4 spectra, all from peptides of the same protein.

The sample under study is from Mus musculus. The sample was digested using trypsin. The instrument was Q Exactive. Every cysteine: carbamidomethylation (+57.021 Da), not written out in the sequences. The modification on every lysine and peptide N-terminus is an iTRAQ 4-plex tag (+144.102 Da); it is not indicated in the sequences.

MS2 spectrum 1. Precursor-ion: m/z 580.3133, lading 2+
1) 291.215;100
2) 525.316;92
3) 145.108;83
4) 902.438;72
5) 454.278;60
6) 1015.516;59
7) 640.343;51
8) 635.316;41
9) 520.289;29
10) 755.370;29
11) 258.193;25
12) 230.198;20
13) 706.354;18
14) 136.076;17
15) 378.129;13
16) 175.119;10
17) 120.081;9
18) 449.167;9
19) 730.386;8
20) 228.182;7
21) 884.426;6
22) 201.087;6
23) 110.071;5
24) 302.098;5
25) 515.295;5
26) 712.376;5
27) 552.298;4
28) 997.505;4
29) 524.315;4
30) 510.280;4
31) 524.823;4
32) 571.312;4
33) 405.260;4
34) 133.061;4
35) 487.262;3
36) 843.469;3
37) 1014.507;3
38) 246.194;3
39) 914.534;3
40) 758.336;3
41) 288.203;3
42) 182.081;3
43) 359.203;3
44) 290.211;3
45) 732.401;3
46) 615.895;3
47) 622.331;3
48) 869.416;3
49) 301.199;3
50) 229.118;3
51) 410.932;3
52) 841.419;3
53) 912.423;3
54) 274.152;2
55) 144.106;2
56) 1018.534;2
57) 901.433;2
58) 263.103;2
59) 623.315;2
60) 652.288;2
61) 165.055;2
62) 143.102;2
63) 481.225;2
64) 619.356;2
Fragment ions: 291.215 = y(1)+ +K | 454.278 = y(2)+ +Y | 525.316 = y(3)+ +A | 640.343 = y(4)+ +D | 755.370 = y(5)+ +D | 902.438 = y(6)+ +F | 258.193 = b(1)+ +I | 405.260 = b(2)+ +F | 520.289 = b(3)+ +D | 635.316 = b(4)+ +D | 706.354 = b(5)+ +A | 869.416 = b(6)+ +Y | 622.331 = y(4)-H2O+ | 623.315 = y(4)-NH3+ | 884.426 = y(6)-H2O+ | 230.198 = a(1)+ | 841.419 = a(6)+ | 571.312 = p-H2O++ | 263.103 = int(FD) | 302.098 = int(DDA) | 378.129 = int(FDD) | 449.167 = int(FDDA) | 120.081 = imm. F | 136.076 = imm. Y | 145.108 = whole tag
Plausible peptides:
1. IFDDAYK, 99%

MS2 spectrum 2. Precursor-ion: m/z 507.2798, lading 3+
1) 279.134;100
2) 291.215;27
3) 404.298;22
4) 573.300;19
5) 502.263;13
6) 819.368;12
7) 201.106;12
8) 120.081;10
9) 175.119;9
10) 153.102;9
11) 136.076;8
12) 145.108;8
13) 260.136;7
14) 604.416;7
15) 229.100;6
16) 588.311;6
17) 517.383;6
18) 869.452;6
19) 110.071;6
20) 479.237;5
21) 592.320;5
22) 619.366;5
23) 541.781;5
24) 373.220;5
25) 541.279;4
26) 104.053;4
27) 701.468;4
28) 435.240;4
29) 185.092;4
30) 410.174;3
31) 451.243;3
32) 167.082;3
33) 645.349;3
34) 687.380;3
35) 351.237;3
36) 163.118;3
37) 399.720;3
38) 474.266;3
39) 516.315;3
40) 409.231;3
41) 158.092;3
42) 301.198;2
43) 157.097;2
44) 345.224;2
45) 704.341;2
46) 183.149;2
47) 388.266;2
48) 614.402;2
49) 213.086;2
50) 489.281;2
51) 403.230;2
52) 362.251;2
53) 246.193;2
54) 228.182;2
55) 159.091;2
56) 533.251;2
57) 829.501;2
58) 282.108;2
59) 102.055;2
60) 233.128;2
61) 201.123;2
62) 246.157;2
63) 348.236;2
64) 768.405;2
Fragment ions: 291.215 = y(1)+ +K | 404.298 = y(2)+ +L | 517.383 = y(3)+ +I | 604.416 = y(4)+ +S | 701.468 = y(5)+ +P | 351.237 = y(5)++ | 474.266 = y(7)++ +MD | 260.136 = b(1)+ +D | 373.220 = b(2)+ +I | 502.263 = b(3)+ +E | 573.300 = b(4)+ +A | 704.341 = b(5)+ +M | 819.368 = b(6)+ +D | 345.224 = a(2)+ | 102.055 = imm. E | 104.053 = imm. M | 145.108 = whole tag
Plausible peptides:
1. DIEAMDPSILK, 99%

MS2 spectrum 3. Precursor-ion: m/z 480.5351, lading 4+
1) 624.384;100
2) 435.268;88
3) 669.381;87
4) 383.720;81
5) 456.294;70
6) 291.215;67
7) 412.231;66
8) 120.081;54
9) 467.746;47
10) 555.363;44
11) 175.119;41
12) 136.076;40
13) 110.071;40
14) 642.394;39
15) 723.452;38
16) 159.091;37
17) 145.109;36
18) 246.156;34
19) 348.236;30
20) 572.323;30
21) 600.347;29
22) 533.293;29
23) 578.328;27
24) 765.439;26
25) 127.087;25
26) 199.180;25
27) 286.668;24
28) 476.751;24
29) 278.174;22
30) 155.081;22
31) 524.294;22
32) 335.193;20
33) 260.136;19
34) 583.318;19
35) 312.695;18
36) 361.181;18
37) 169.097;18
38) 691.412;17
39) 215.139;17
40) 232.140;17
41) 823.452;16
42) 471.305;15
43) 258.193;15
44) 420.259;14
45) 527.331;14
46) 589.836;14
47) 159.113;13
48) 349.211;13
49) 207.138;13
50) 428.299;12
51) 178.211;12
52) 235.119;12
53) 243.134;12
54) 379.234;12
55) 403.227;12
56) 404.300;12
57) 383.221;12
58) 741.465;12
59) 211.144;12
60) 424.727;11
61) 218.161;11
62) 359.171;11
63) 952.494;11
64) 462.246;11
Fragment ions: 291.215 = y(1)+ +K | 348.236 = y(2)+ +G | 435.268 = y(3)+ +S | 572.323 = y(4)+ +H | 286.668 = y(4)++ | 669.381 = y(5)+ +P | 335.193 = y(5)++ | 383.720 = y(6)++ +P | 823.452 = y(7)+ +G | 412.231 = y(7)++ | 952.494 = y(8)+ +E | 476.751 = y(8)++ | 533.293 = y(9)++ +L | 589.836 = y(10)++ +L | 246.156 = b(1)+ +T | 456.294 = b(3)+ +PL | 555.363 = b(4)+ +V | 642.394 = b(5)+ +S | 741.465 = b(6)+ +V | 403.227 = y(7)-H2O++ | 467.746 = y(8)-H2O++ | 524.294 = y(9)-H2O++ | 624.384 = b(5)-H2O+ | 723.452 = b(6)-H2O+ | 218.161 = a(1)+ | 428.299 = a(3)+ | 127.087 = int(GP-CO) | 155.081 = int(GP) | 211.144 = int(PL) | 215.139 = int(LE-CO) | 235.119 = int(PH) | 243.134 = int(LE) | 110.071 = imm. H | 145.109 = whole tag
Plausible peptides:
1. TPLVSVLLEGPPHSGK, 99%

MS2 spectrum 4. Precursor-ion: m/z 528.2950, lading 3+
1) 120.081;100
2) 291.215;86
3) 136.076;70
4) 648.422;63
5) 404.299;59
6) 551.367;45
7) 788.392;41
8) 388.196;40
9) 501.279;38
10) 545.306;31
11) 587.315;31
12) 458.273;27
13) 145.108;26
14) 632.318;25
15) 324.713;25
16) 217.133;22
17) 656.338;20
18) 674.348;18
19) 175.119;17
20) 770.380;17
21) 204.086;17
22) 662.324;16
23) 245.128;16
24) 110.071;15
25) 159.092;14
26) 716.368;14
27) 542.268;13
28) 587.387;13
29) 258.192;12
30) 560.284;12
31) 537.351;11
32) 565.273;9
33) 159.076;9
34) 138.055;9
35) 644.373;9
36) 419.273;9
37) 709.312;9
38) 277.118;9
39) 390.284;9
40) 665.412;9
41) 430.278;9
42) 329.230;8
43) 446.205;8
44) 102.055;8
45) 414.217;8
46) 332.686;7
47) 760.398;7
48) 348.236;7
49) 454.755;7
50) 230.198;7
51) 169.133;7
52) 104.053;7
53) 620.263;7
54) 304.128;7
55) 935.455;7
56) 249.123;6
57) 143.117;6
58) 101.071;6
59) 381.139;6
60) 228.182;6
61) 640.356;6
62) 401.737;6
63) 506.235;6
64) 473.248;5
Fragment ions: 291.215 = y(1)+ +K | 404.299 = y(2)+ +I | 551.367 = y(3)+ +F | 648.422 = y(4)+ +P | 324.713 = y(4)++ | 258.192 = b(1)+ +I | 329.230 = b(2)+ +A | 458.273 = b(3)+ +E | 587.315 = b(4)+ +E | 674.348 = b(5)+ +S | 788.392 = b(6)+ +N | 935.455 = b(7)+ +F | 656.338 = b(5)-H2O+ | 770.380 = b(6)-H2O+ | 230.198 = a(1)+ | 430.278 = a(3)+ | 760.398 = a(6)+ | 217.133 = int(FP-CO) | 245.128 = int(FP) | 446.205 = int(SNFP) | 102.055 = imm. E | 120.081 = imm. F | 145.108 = whole tag
Plausible peptides:
1. IAEESNFPFIK, 99%

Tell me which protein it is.
Vesicle-fusing ATPase (Nsf, P46460).

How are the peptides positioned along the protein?
DIEAMDPSILK (151-161), TPLVSVLLEGPPHSGK (534-549), IAEESNFPFIK (556-566), IFDDAYK (588-594).

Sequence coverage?
They cover 45 of 744 residues (6%).